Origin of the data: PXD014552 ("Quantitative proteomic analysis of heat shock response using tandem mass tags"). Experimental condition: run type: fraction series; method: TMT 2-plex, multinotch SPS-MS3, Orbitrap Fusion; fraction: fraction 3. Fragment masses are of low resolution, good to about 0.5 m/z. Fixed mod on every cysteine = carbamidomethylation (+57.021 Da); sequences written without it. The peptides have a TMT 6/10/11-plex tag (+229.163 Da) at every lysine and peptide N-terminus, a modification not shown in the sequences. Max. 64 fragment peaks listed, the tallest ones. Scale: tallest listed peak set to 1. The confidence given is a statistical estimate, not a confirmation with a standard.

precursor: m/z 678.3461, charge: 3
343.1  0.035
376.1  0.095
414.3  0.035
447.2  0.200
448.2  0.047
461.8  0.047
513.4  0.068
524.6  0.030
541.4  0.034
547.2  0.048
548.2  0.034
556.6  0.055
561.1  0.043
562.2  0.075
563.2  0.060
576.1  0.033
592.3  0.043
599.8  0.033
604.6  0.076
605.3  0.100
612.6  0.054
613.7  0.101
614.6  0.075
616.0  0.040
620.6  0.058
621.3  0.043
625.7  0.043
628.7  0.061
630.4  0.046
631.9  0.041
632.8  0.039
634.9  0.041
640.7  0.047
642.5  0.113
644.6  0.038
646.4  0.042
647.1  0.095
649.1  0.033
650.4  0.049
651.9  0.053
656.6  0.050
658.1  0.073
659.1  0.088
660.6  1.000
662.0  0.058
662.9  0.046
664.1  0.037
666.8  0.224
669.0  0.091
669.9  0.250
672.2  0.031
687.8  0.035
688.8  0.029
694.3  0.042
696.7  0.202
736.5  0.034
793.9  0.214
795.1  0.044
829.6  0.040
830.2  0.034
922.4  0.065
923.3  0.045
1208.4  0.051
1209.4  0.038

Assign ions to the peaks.
  376.1 y1 +K
  447.2 y2 +A
  562.2 y3 +D
  547.2 b3 +GFL
  694.3 b4 +F
  922.4 b6 +VE
  613.7 b9^2+ +CGS
  793.9 b12^2+ +MND
  448.2 y2 iso1
  923.3 b6 iso1

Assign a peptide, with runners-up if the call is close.
GFLFVECGSMNDAK - confident

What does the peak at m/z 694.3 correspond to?
Assignment for m/z 694.3: b4, i.e. the first 4 residues (GFLF), charge 1+.

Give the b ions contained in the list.
b3, b4, b6, b9 and b12.

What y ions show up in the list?
y1, y2 and y3.

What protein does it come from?
Eukaryotic translation initiation factor 3 subunit B (PRT1, P06103), residues 125 to 138.